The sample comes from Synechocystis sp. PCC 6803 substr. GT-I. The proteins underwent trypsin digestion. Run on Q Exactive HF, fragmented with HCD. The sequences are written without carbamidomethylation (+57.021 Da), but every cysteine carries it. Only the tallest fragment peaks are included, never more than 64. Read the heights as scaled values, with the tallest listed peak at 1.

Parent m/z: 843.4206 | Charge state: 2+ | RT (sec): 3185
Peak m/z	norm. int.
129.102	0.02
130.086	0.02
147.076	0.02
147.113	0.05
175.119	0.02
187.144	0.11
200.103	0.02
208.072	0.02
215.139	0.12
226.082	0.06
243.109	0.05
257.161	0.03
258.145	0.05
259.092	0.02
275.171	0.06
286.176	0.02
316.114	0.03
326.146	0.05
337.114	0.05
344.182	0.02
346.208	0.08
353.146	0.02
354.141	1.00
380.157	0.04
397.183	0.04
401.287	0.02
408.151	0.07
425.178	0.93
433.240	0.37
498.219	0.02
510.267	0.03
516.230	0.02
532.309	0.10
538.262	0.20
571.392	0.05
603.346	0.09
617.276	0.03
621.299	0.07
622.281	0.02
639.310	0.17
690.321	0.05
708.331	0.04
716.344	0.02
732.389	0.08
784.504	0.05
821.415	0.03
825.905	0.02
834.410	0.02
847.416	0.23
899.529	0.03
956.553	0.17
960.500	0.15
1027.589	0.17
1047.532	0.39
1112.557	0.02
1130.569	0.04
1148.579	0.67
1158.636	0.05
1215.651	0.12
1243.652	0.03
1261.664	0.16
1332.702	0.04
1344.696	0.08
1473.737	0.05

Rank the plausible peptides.
[-17.0265]-QNQALTSLDEAVSAQK - 99%

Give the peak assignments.
129.102 = y1-H2O | 130.086 = y1-NH3 | 147.113 = y1 | 187.144 = LT-CO internal | 200.103 = QA internal | 208.072 = b2-H2O | 215.139 = LT internal | 226.082 = b2 | 243.109 = NQ internal | 257.161 = y2-H2O | 258.145 = y2-NH3 | 275.171 = y2 | 286.176 = ALT internal | 316.114 = DEA internal | 326.146 = a3 | 337.114 = b3-NH3 | 346.208 = y3 | 354.141 = b3 | 397.183 = a4 | 408.151 = b4-NH3 | 425.178 = b4 | 433.240 = y4 | 510.267 = a5 | 532.309 = y5 | 538.262 = b5 | 603.346 = y6 | 621.299 = b6-H2O | 622.281 = b6-NH3 | 639.310 = b6 | 708.331 = b7-H2O | 732.389 = y7 | 821.415 = b8-H2O | 834.410 = parent-H2O++ | 847.416 = y8 | 960.500 = y9 | 1047.532 = y10 | 1130.569 = y11-H2O | 1148.579 = y11 | 1243.652 = y12-H2O | 1261.664 = y12 | 1332.702 = y13

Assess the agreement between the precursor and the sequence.
The mass error is -0.1 ppm, as the calculated m/z is 843.4207.

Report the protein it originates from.
Sll1830 protein (sll1830, P73120), residues 255 to 270.

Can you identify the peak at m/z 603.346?
m/z 603.346 = y6; the last 6 residues (AVSAQK), charge 1+.

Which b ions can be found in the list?
b2, b3, b4, b5 and b6.